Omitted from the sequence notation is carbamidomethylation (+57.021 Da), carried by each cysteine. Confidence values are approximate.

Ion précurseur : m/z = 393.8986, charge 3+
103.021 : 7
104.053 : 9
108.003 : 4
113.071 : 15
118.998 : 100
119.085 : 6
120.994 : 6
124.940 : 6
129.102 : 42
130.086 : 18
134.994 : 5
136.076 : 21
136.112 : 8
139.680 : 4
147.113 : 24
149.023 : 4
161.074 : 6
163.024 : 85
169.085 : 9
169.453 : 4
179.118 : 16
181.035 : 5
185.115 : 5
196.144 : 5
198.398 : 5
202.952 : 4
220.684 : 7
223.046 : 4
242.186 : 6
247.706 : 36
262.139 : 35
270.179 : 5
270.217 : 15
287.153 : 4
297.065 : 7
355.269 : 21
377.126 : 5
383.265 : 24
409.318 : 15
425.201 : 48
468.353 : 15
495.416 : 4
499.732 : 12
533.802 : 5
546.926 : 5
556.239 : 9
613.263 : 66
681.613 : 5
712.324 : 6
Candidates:
1) LKILVGMYDK: 99%
Modifications: none; Elemental formula: C55H94N12O14S; Theoretical neutral mass: 1178.6733 Da; Precursor mass error: +0.6 ppm; Protein: Breast cancer anti-estrogen resistance protein 1 (BCAR1, P56945); Protein positions: 60-69; Order not shown by the fragments: none
Ions assigned:
613.263	y5
425.201	y3
129.102	y1-H2O
262.139	y2
383.265	internal ILVG
147.113	y1
355.269	b3
136.076	imm(Y)
130.086	y1-NH3
468.353	b4
556.239	y4
104.053	imm(M)
712.324	y6
242.186	b2
533.802	y9^2+
270.179	internal LVG

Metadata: Taxonomy: Homo sapiens. Experimental condition: strain: HUVEC; material: endothelial cell lysate immunoprecipitate; genotype: wild-type p130Cas overexpression; treatment: untreated; time: 0 min; extract: p130Cas IP; method: nanoLC-MS/MS Q Exactive, label-free DDA. The proteins underwent trypsin digestion. Fragmentation technique: HCD.